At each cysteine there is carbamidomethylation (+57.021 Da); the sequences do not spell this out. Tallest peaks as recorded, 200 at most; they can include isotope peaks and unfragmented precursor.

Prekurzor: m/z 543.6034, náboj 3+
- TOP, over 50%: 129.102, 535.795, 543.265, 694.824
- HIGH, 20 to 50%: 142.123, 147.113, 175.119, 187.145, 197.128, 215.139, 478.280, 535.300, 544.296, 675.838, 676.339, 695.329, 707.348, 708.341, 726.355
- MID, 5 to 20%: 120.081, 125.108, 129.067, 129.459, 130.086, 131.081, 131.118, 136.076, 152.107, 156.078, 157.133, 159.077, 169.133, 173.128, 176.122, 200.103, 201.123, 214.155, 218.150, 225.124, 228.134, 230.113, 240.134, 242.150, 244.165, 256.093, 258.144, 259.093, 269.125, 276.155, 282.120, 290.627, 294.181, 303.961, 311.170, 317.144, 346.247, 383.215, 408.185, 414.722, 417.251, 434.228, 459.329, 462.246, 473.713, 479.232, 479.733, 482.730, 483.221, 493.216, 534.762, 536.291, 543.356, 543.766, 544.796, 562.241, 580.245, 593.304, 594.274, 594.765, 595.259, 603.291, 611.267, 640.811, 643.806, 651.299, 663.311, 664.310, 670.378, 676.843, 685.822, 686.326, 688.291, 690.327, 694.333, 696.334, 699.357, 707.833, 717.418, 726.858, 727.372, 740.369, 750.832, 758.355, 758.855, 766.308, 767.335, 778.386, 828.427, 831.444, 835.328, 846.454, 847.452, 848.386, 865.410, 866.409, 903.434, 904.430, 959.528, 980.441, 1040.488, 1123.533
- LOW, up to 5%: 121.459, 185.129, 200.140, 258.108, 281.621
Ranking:
1. LTGAVM[+15.9949]HYGNM[+15.9949]KFK	0.99
Modified residues: oxidation on M6 and oxidation on M11; Chemical formula: C72H113N19O20S2; Precursor mass error: +2.0 ppm; Share of listed intensity explained: 29%; Bond coverage: 9 of 13; Neutral mass: 1627.788 Da; Stretches of unproven order: G3-A4, G9-K12
Annotated peaks: 120.081 [immonium F]; 129.102 [y1-H2O]; 130.086 [y1-NH3]; 136.076 [immonium Y]; 147.113 [y1]; 187.145 [a2]; 197.128 [b2-H2O]; 215.139 [b2]; 228.134 [GAV internal]; 230.113 [TGA internal]; 244.165 [a3]; 294.181 [y2]; 594.274 [y9^2]; 595.259 [b11-H2O^2]; 643.806 [y10^2]; 675.838 [y12-CH4SO^2]; 676.339 [y12-CH4SO^2 iso1]; 676.843 [y12-CH4SO^2 iso2]; 707.833 [y12^2]; 708.341 [b7-H2O]; 726.355 [b7]; 740.369 [y6]; 758.355 [y13^2]; 758.855 [y13^2 iso1]; 903.434 [y7]; 904.430 [y7 iso1]; 1040.488 [y8]; 1123.533 [y9-CH4SO]

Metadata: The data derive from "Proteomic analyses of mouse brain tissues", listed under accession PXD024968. Organism: Mus musculus. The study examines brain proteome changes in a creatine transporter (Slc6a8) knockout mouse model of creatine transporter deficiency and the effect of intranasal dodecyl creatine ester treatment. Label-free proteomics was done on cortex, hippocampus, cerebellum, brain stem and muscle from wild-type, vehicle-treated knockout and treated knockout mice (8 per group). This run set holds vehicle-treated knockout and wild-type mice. Cleaved with trypsin. Instrument: Q Exactive HF, HCD.